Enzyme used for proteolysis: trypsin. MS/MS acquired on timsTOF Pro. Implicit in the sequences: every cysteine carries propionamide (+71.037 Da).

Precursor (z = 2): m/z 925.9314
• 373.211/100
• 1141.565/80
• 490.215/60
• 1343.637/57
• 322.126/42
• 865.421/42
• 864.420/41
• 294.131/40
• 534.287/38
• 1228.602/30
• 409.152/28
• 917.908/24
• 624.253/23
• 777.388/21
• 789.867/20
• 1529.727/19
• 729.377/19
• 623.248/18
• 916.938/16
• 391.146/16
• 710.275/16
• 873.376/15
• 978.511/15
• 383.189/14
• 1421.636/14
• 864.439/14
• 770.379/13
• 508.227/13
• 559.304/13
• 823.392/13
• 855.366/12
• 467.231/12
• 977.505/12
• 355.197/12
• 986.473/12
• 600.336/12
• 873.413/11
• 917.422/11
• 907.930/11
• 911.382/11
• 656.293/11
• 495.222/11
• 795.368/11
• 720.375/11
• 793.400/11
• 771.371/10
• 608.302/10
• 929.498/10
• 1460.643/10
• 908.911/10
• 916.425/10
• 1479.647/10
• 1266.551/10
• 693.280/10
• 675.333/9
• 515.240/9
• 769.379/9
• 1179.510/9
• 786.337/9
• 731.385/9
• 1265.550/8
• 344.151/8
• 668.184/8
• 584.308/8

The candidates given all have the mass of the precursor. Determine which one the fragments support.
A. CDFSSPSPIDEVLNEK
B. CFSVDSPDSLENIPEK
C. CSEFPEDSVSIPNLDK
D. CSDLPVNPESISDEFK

Choice B, CFSVDSPDSLENIPEK. Matched ions (b and y): 1 for A, 13 for B, 1 for C and 0 for D.

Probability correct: 99%
Ions assigned: 294.131 a(2), 322.126 b(2), 355.197 y(3)-18, 373.211 y(3), 391.146 b(3)-18, 409.152 b(3), 490.215 b(4)-18, 508.227 b(4), 600.336 y(5), 623.248 b(5), 656.293 int PDSLEN, 710.275 b(6), 729.377 y(6), 916.938 precursor-18^2+, 917.422 precursor-17^2+, 929.498 y(8), 1141.565 y(10), 1228.602 y(11), 1343.637 y(12), 1460.643 b(13)-18, 1529.727 y(14)